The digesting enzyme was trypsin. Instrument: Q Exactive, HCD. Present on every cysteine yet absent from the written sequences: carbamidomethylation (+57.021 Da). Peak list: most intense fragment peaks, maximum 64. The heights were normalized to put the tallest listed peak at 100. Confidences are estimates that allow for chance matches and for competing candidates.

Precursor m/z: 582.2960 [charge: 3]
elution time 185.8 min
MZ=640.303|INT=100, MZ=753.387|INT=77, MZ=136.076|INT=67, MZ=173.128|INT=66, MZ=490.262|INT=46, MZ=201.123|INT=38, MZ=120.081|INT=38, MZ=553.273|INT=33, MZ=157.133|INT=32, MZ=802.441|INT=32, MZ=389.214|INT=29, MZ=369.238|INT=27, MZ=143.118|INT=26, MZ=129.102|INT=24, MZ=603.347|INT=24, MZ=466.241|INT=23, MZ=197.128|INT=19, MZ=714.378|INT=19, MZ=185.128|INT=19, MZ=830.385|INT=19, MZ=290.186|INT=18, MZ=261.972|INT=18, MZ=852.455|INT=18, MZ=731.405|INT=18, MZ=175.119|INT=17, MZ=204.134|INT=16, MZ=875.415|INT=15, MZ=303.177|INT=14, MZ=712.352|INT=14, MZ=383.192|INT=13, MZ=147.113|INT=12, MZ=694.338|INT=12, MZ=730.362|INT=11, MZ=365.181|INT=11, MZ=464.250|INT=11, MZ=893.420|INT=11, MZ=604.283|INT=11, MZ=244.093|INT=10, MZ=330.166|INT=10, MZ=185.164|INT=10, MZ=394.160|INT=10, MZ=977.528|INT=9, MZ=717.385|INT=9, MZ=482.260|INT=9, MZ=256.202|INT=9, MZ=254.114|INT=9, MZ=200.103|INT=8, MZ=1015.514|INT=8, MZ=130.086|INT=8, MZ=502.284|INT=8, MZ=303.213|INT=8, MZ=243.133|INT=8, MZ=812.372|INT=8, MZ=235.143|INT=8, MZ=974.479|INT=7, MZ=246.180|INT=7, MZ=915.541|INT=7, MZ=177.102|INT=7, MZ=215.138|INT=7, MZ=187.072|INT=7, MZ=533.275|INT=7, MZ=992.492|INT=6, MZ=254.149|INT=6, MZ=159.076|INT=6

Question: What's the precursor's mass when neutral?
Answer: 1743.866 Da, calculated as (m/z − 1.00728) × 3.

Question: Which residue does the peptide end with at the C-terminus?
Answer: Arginine (R).

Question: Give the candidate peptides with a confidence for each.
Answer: EGLTVTEYVISSYGAR
ID confidence: 99%

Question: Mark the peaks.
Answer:
136.076 → imm. Y
159.076 → a2
175.119 → y1
187.072 → b2
303.177 → y3
330.166 → internal VTE
383.192 → b4-H2O
394.160 → internal TEY
466.241 → y4
482.260 → b5-H2O
553.273 → y5
640.303 → y6
712.352 → b7-H2O
730.362 → b7
753.387 → y7
852.455 → y8
875.415 → b8-H2O
893.420 → b8
974.479 → b9-H2O
992.492 → b9
1015.514 → y9

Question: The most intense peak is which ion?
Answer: m/z 640.303: y6, the last 6 residues (SSYGAR), charge 1+.

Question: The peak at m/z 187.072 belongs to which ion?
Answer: m/z: 187.072 | Ion: b2 | Description: the first 2 residues (EG), charge 1+

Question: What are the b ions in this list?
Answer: b2, b7, b8 and b9.